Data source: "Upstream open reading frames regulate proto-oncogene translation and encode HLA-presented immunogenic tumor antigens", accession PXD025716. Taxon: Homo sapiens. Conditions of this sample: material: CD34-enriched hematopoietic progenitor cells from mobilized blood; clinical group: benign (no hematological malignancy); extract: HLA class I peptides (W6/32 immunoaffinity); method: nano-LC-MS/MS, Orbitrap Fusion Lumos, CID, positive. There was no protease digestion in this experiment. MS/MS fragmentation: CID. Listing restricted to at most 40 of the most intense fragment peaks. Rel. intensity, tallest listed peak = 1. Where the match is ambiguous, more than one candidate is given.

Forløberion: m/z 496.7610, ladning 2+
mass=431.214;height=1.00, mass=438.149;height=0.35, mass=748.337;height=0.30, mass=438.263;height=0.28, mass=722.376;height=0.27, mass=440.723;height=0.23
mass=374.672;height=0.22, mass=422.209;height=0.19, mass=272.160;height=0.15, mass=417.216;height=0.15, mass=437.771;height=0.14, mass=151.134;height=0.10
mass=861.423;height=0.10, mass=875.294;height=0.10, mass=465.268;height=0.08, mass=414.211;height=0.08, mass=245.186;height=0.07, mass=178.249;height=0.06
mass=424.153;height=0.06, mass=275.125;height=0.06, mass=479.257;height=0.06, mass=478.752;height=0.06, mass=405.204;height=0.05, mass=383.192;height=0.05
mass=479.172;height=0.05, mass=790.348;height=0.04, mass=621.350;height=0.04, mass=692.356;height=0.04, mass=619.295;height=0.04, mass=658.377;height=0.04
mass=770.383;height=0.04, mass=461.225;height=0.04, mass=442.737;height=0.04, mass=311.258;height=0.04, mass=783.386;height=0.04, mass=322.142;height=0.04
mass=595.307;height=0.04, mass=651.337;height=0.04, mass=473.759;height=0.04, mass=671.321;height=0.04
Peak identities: y2 at 245.186; b2 at 275.125; b7++ at 374.672; b8-H2O++ at 422.209; b8++ at 431.214; b4 at 461.225; b6 at 619.295; b7 at 748.337; b8 at 861.423
Peptide matches:
1) HHSVGTELL (confidence 99%)
Mods: none; Molecular formula: C43H69N13O14; Error: -1.3 ppm; Matched intensity: 42%; Bond coverage: 5 of 8; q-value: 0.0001; From protein: DNA-dependent protein kinase catalytic subunit (PRKDC, P78527); Protein positions: 1476-1484; Taxon: Homo sapiens; Order not shown by the fragments: S3-V4, G5-T6